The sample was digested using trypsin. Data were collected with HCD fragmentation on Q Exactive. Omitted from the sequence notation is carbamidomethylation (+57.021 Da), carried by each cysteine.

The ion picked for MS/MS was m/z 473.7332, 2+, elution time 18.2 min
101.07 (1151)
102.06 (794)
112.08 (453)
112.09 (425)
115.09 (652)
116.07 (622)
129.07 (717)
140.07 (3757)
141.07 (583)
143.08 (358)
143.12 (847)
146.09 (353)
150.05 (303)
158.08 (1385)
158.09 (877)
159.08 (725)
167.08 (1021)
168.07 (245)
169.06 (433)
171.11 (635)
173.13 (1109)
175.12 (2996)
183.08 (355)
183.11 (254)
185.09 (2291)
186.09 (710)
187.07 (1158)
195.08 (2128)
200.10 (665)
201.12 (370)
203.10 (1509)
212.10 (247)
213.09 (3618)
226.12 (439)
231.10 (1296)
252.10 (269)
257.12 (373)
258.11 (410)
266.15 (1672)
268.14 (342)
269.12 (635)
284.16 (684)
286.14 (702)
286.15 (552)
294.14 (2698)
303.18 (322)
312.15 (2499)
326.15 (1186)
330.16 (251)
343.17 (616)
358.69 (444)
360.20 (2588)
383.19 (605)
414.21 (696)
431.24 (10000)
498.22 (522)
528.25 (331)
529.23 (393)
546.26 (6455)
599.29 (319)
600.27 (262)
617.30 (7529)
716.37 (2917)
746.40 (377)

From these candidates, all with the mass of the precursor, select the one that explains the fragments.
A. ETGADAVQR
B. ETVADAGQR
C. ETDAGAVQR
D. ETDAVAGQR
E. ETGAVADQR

B, namely ETVADAGQR. Per candidate, the matched b and y ions number 5 for A, 10 for B, 5 for C, 7 for D and 5 for E.

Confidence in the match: 99%
Assigned peaks: Imm-Q (101.07) | a1 (102.06) | Imm-R-NH3 (112.09) | int AG (129.07) | int VA-CO (143.12) | y1-NH3 (158.09) | int AD-CO (159.08) | int VA (171.11) | int TV-CO (173.13) | y1 (175.12) | int TV-H2O (183.11) | int GQ (186.09) | int AD (187.07) | int TV (201.12) | a2 (203.10) | b2-H2O (213.09) | b2 (231.10) | int AGQ (257.12) | int ADA (258.11) | int VAD (286.14) | y2-NH3 (286.15) | y2 (303.18) | b3-H2O (312.15) | b3 (330.16) | y3-NH3 (343.17) | y7^2 (358.69) | y3 (360.20) | b4-H2O (383.19) | y4-NH3 (414.21) | y4 (431.24) | b5-H2O (498.22) | y5-H2O (528.25) | y5-NH3 (529.23) | y5 (546.26) | y6-H2O (599.29) | y6-NH3 (600.27) | y6 (617.30) | y7 (716.37)